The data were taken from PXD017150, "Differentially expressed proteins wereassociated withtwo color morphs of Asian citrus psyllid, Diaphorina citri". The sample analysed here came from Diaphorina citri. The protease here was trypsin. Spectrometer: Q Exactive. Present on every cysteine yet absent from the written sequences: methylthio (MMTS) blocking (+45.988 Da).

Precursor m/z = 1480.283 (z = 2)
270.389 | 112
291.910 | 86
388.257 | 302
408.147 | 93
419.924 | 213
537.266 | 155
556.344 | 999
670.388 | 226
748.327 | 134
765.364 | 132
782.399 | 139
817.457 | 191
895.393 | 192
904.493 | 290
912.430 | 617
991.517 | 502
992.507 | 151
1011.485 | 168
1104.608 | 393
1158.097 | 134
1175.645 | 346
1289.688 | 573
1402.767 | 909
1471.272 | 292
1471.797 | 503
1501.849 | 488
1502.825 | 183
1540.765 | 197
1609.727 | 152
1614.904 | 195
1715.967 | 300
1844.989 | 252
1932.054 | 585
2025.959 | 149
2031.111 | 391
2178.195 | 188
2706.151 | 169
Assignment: QLSGPANNFVSETLVLNALSSFNPAGLAK
How sure: 99%
Modified residues: none | Elemental formula: C132H211N35O42 | Bonds covered: 17 of 28 | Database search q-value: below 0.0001 | Protein match: Keratin-associated protein 5-4-like (LOC113470498, A0A3Q0J8M7) | Taxon: Diaphorina citri | Order not fixed by the main ion series: Q1-N8, P24-A25, G26-K29
Annotation:
270.389 | 112 unknown
291.910 | 86 unknown
388.257 | 302 y4
408.147 | 93 unknown
419.924 | 213 unknown
537.266 | 155 b6-NH3
556.344 | 999 y6
670.388 | 226 y7
748.327 | 134 unknown
765.364 | 132 b8-NH3
782.399 | 139 unknown
817.457 | 191 y8
895.393 | 192 unknown
904.493 | 290 y9
912.430 | 617 b9-NH3
991.517 | 502 y10
992.507 | 151 unknown
1011.485 | 168 b10-NH3
1104.608 | 393 y11
1158.097 | 134 unknown
1175.645 | 346 y12
1289.688 | 573 y13
1402.767 | 909 y14
1471.272 | 292 p-H2O^2
1471.797 | 503 unknown
1501.849 | 488 y15
1502.825 | 183 unknown
1540.765 | 197 b15-NH3
1609.727 | 152 unknown
1614.904 | 195 y16
1715.967 | 300 y17
1844.989 | 252 y18
1932.054 | 585 y19
2025.959 | 149 unknown
2031.111 | 391 y20
2178.195 | 188 y21
2706.151 | 169 unknown